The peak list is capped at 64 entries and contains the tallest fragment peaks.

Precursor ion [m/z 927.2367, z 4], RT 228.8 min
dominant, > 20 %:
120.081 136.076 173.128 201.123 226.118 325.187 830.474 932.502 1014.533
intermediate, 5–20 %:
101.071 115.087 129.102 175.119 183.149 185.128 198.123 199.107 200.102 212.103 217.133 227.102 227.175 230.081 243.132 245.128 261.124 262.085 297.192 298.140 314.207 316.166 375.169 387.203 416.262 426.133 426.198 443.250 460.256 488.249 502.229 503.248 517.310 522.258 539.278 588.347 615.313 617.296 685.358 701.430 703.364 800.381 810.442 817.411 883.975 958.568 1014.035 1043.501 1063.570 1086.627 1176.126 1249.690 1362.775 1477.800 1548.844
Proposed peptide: TVLELM[+15.9949]NPEAQLPQVYPFAADLYQKELATLQR, 99%
Chemical formula: C168H265N41O51S
Calculated monoisotopic mass: 3704.9124 Da
Error: +1.4 ppm
Share of listed intensity explained: 88%
Cleavages seen: 24 of 31
Taxon: Homo sapiens
Precursor neutral mass: 3704.918 Da
Stretches of unproven order: T1-V2, L5-M6, P8-E9, A10-L12, P13-Q14, L30-Q31
Assignments: 101.071 (imm. Q) | 120.081 (imm. F) | 136.076 (imm. Y) | 173.128 (a2) | 175.119 (y1) | 185.128 (int(LA)) | 198.123 (int(PQ-CO)) | 199.107 (int(PE-CO)) | 200.102 (int(AQ)) | 201.123 (b2) | 212.103 (int(NP)) | 217.133 (int(PF-CO)) | 226.118 (int(PQ)) | 227.102 (int(PE)) | 243.132 (int(LE)) | 245.128 (int(PF)) | 261.124 (int(LM[+15.9949])) | 262.085 (int(M[+15.9949]N)) | 298.140 (int(PEA)) | 314.207 (b3) | 316.166 (int(PFA)) | 325.187 (int(PQV)) | 375.169 (int(LM[+15.9949]N)) | 387.203 (int(PFAA)) | 416.262 (y3) | 426.198 (int(PEAQ)) | 443.250 (b4) | 488.249 (int(PQVY)) | 502.229 (int(PFAAD)) | 517.310 (y4) | 588.347 (y5) | 615.313 (int(PFAADL)) | 685.358 (b6-H2O) | 701.430 (y6) | 703.364 (b6) | 800.381 (b7-NH3) | 810.442 (y14++) | 817.411 (b7) | 830.474 (y7) | 883.975 (y15++) | 932.502 (y16++) | 958.568 (y8) | 1014.035 (y17++) | 1014.533 (y17++ isotope) | 1043.501 (b9) | 1063.570 (y18++) | 1086.627 (y9) | 1176.126 (y20++) | 1249.690 (y10) | 1362.775 (y11) | 1477.800 (y12) | 1548.844 (y13)

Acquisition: The origin of the sample is Homo sapiens. Protein digestion was performed with trypsin. Fragmentation = HCD.